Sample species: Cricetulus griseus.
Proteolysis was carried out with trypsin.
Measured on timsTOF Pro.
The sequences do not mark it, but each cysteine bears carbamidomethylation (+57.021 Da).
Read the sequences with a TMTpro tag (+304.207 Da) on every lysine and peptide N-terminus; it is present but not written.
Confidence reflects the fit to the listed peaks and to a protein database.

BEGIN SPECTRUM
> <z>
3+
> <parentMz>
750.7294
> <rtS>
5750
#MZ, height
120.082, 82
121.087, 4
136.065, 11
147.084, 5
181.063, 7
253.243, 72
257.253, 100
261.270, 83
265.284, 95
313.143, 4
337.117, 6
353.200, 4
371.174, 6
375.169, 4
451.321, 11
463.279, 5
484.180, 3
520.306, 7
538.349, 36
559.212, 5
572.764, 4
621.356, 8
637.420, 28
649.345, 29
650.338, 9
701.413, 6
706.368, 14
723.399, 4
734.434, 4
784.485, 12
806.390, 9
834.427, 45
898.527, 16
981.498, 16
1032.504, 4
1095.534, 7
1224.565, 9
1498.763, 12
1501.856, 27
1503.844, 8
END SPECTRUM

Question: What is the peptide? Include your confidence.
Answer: GTGEGQFNEQNFVSK
Reliability: high

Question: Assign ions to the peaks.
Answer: 451.321 y1 | 538.349 y2 | 637.420 y3 | 784.485 y4 | 898.527 y5 | 463.279 b2 | 520.306 b3 | 649.345 b4 | 706.368 b5 | 834.427 b6 | 981.498 b7 | 1095.534 b8 | 1224.565 b9 | 120.082 immonium F | 121.087 immonium F isotope

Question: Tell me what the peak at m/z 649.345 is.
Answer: For m/z 649.345, the assignment is b4: the first 4 residues (GTGE), charge 1+.

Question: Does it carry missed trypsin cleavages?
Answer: Missed sites: 0.

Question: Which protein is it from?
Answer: 3-oxoacyl-[acyl-carrier-protein] synthase, mitochondrial (Oxsm, A0A3L7GUM1), residues 95 to 109 (not unique: other genes encoding it, 1).